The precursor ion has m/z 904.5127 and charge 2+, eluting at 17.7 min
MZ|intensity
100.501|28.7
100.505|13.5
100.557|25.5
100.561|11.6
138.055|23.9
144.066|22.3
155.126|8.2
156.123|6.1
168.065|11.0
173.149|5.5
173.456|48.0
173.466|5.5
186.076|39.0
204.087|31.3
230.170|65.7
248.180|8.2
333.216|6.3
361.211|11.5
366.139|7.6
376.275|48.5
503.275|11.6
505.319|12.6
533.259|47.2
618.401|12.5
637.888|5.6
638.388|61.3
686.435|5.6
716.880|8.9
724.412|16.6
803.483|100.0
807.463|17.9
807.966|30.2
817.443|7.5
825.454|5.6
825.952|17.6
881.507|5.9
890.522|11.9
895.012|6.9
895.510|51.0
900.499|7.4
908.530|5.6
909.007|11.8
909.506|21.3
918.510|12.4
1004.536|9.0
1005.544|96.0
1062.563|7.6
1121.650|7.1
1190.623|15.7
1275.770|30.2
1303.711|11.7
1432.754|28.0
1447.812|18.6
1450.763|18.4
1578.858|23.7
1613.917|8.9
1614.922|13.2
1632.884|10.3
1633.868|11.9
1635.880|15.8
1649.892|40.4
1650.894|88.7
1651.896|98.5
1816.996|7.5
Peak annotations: intact tag at 230.170, a1 at 333.216, b1 at 361.211, y1 at 376.275, b5²⁺ at 503.275, y2 at 505.319, b3 at 533.259, y3 at 618.401, y7²⁺ at 638.388, b9²⁺ at 716.880, y9²⁺ at 724.412, y5 at 803.483, b4 at 890.522, precursor-H2O²⁺ at 895.510, y6-H2O at 900.499, y6 at 918.510, b5 at 1005.544, b6 at 1062.563, b7 at 1190.623, y7 at 1275.770, b8 at 1303.711, b9 at 1432.754, y9 at 1447.812
Proposed peptide: (+229.16)-MGDK(+229.16)DGQLEK(+229.16)
Match probability: 99%
Molecular formula: C69[13C]12H137N16[15N]3O24S
Monoisotopic mass: 1807.0118 Da
Mass error: -0.5 ppm
Intensity explained: 47%
Bond coverage: 8 of 9
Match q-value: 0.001
Organism: Homo sapiens
Neutral mass: 1807.011 Da
Residues whose order the peaks leave open: G2-D3

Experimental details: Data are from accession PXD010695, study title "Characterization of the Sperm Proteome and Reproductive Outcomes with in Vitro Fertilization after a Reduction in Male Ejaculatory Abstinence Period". The sample was prepared from Homo sapiens. The sample: material: sperm from semen; clinical group: normal. Protease used: trypsin. Mass spectrometer: Orbitrap Fusion. Fragmentation method: HCD.